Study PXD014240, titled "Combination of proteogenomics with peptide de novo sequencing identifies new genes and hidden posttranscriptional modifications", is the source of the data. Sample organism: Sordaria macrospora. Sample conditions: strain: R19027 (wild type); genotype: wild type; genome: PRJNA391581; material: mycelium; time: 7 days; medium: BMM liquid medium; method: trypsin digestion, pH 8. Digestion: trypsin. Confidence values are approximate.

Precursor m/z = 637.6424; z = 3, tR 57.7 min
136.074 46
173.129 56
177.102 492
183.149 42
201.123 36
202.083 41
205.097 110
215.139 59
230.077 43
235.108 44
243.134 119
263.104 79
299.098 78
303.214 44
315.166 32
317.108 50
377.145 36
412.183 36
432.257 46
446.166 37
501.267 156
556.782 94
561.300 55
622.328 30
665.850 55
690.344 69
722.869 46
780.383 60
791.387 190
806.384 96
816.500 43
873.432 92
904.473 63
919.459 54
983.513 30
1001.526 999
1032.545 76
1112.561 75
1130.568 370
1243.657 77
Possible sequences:
1. GFFDNSIEPLTEEERK (confidence 99%)
Chemical formula: C84H127N21O30 | Intensity explained: 88% | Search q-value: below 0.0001 | Species: Sordaria macrospora | Measured neutral mass: 1909.905 Da | Order not fixed by the main ion series: G1-F2, R15-K16
Fragment ions: 173.129: internal SI-CO | 177.102: a2+ | 201.123: internal SI | 202.083: internal NS | 205.097: b2+ | 215.139: internal LT | 230.077: internal DN | 235.108: internal FD-CO | 243.134: internal IE | 263.104: internal FD | 299.098: internal DNS-H2O | 303.214: y2+ | 315.166: internal NSI | 317.108: internal DNS | 377.145: internal FDN | 432.257: y3+ | 501.267: y8++ | 556.782: y9-H2O++ | 561.300: y4+ | 622.328: y10++ | 665.850: y11++ | 690.344: y5+ | 722.869: y12++ | 780.383: y13++ | 791.387: y6+ | 904.473: y7+ | 983.513: y8-H2O+ | 1001.526: y8+ | 1112.561: y9-H2O+ | 1130.568: y9+ | 1243.657: y10+